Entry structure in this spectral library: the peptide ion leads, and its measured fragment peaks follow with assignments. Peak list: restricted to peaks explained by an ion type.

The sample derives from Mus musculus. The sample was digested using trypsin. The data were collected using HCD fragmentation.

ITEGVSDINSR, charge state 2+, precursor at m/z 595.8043
[84.045,11] <imm. E-H2O>
[86.097,100] <imm. L/I>
[102.055,12] <imm. E>
[175.119,33] <y1>
[187.143,34] <a2>
[197.128,24] <b2-H2O>
[215.139,74] <b2>
[326.171,13] <b3-H2O>
[489.273,16] <y4>
[587.289,8] <p-NH3++>
[604.304,9] <y5>
[691.335,35] <y6>
[847.420,28] <y8>
Assignment confidence: secure, 99%

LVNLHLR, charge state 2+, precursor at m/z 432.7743
[72.081,43] <imm. V>
[86.097,100] <imm. L/I>
[110.071,23] <imm. H>
[158.093,4] <y1-NH3>
[175.119,34] <y1>
[185.165,39] <a2>
[213.160,10] <b2>
[288.202,6] <y2>
[326.699,6] <y5++>
[376.233,6] <y6++>
[425.260,9] <y3>
[652.391,12] <y5>
Assignment confidence: probable, 95%

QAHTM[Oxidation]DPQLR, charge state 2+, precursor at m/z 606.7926
[86.097,13] <imm. L/I>
[110.072,31] <imm. H>
[172.108,5] <a2>
[175.119,24] <y1>
[182.093,15] <b2-H2O>
[209.103,5] <int AH>
[319.151,8] <b3-H2O>
[320.133,14] <b3-NH3>
[337.162,12] <b3>
[421.183,6] <b4-NH3>
[475.247,14] <y8-CH4SO++>
[501.172,5] <int HTM[Oxidation]D>
[507.245,18] <y8++>
[513.314,100] <y4>
[597.790,30] <p-H2O++>
[598.281,33] <p-NH3++>
[628.339,6] <y5>
[682.256,9] <b6-H2O>
[683.250,11] <b6-NH3>
[711.374,9] <y6-CH4SO>
[775.376,7] <y6>
[812.424,15] <y7-CH4SO>
[876.427,14] <y7>
[1013.489,5] <y8>
Assignment confidence: secure, 99%